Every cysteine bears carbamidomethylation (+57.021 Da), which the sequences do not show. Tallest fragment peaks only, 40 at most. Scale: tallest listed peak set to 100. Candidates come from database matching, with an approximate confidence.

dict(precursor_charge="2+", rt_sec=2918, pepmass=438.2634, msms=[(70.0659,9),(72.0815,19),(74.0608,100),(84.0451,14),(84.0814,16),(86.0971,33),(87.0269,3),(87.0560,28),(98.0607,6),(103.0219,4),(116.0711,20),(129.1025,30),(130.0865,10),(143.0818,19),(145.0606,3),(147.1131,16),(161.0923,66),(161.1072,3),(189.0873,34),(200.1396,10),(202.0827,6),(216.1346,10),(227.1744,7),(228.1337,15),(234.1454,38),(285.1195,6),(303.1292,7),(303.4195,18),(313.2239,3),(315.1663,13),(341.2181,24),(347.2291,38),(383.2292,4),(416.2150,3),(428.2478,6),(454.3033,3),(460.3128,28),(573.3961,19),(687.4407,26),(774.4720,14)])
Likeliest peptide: TSNLLSIK - uncertain / TNSLLSIK - outside chance
The peaks leave doubt about the order of one residue pair.
Assignments for the first candidate: 74.06 [a1], 161.09 [a2], 347.23 [y3], 189.09 [b2], 86.10 [immonium L/I], 129.10 [y1-H2O], 87.06 [immonium N], 460.31 [y4], 687.44 [y6], 341.22 [int. NLL], 573.40 [y5], 147.11 [y1], 84.08 [immonium K-NH3], 228.13 [int. NL], 774.47 [y7], 315.17 [int. SNL], 200.14 [int. NL-CO], 130.09 [y1-NH3], 303.13 [b3], 227.17 [int. LL], 285.12 [b3-H2O], 428.25 [int. SNLL], 202.08 [int. SN], 416.22 [b4]

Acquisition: Taxonomy: Drosophila virilis. Conditions of this sample: treatment: FLAG pull-down of MSL2vir-FLAG; extract: anti-FLAG affinity purification, on-bead tryptic digest. Proteins were cut into peptides with trypsin. Tandem mass spectra were obtained on Q Exactive HF by means of HCD fragmentation.